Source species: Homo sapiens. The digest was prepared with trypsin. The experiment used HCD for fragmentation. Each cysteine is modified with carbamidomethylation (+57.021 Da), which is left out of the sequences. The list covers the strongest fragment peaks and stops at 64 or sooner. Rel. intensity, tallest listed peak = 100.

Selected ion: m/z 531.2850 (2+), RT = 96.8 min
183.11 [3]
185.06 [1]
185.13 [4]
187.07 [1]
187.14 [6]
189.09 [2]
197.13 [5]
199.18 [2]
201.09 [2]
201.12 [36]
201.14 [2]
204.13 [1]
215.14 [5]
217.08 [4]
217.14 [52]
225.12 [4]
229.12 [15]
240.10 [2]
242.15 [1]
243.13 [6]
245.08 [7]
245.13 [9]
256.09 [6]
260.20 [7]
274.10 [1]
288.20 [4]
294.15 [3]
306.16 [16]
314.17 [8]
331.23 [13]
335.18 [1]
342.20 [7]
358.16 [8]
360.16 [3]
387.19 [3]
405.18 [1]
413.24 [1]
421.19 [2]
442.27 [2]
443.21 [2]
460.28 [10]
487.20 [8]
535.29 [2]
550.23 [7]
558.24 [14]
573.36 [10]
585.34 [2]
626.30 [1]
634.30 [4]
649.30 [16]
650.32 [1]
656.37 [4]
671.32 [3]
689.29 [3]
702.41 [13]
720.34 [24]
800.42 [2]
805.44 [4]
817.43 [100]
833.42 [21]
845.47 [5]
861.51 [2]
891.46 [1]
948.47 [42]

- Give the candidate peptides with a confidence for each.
  LMDQ(deam)LEALK 99%

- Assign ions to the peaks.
  817.43 → y7
217.14 → a2
948.47 → y8
702.41 → y6
331.23 → y3
460.28 → y4
573.36 → y5
245.13 → b2
487.20 → int(DQ(deam)LE)
358.16 → int(DQ(deam)L)
314.17 → int(LEA)
260.20 → y2
245.08 → int(DQ(deam))
243.13 → int(Q(deam)L)
215.14 → int(Q(deam)L-CO)
185.13 → int(AL)
217.08 → int(DQ(deam)-CO)
360.16 → b3
442.27 → y4-H2O
201.09 → int(EA)

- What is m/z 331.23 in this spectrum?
  Peak m/z 331.23 -> y3: the last 3 residues (ALK), charge 1+.